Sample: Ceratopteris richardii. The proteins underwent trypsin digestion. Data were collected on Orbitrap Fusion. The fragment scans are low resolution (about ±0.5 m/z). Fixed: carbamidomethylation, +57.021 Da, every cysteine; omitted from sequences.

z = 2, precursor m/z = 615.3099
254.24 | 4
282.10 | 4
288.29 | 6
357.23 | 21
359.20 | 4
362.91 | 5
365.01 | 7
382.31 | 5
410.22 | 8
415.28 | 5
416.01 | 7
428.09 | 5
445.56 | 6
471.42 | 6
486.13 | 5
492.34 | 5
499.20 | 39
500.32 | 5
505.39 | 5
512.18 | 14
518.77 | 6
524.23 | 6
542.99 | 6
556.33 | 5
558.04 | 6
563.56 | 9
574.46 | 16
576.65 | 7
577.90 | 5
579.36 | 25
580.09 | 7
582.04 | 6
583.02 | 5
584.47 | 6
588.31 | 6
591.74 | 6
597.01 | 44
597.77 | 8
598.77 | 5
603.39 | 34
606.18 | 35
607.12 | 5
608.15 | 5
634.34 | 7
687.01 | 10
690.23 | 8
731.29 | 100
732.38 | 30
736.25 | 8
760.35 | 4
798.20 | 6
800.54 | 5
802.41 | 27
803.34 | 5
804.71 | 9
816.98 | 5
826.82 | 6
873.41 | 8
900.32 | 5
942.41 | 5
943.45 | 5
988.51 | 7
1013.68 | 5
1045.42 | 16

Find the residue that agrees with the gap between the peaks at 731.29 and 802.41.
Observed difference: 71.12. Matching residue: alanine (A). Residue mass: 71.04.

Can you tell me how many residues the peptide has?
13 residues in total.

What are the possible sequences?
LAGDAAPAASTER
Certainty: 99%

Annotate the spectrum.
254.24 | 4 ?
282.10 | 4 ?
288.29 | 6 ?
357.23 | 21 b4
359.20 | 4 ?
362.91 | 5 ?
365.01 | 7 ?
382.31 | 5 ?
410.22 | 8 b5-H2O
415.28 | 5 ?
416.01 | 7 ?
428.09 | 5 ?
445.56 | 6 ?
471.42 | 6 ?
486.13 | 5 ?
492.34 | 5 y4
499.20 | 39 b6
500.32 | 5 b6+i
505.39 | 5 ?
512.18 | 14 ?
518.77 | 6 ?
524.23 | 6 ?
542.99 | 6 ?
556.33 | 5 ?
558.04 | 6 ?
563.56 | 9 y5
574.46 | 16 ?
576.65 | 7 ?
577.90 | 5 ?
579.36 | 25 ?
580.09 | 7 ?
582.04 | 6 ?
583.02 | 5 ?
584.47 | 6 ?
588.31 | 6 ?
591.74 | 6 ?
597.01 | 44 ?
597.77 | 8 ?
598.77 | 5 ?
603.39 | 34 ?
606.18 | 35 precursor-H2O^2
607.12 | 5 ?
608.15 | 5 ?
634.34 | 7 y6
687.01 | 10 ?
690.23 | 8 ?
731.29 | 100 y7
732.38 | 30 y7+i
736.25 | 8 ?
760.35 | 4 ?
798.20 | 6 ?
800.54 | 5 ?
802.41 | 27 y8
803.34 | 5 y8+i
804.71 | 9 ?
816.98 | 5 ?
826.82 | 6 ?
873.41 | 8 y9
900.32 | 5 ?
942.41 | 5 ?
943.45 | 5 ?
988.51 | 7 y10
1013.68 | 5 ?
1045.42 | 16 y11

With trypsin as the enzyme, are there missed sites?
No missed cleavages.

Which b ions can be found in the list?
b4 and b6.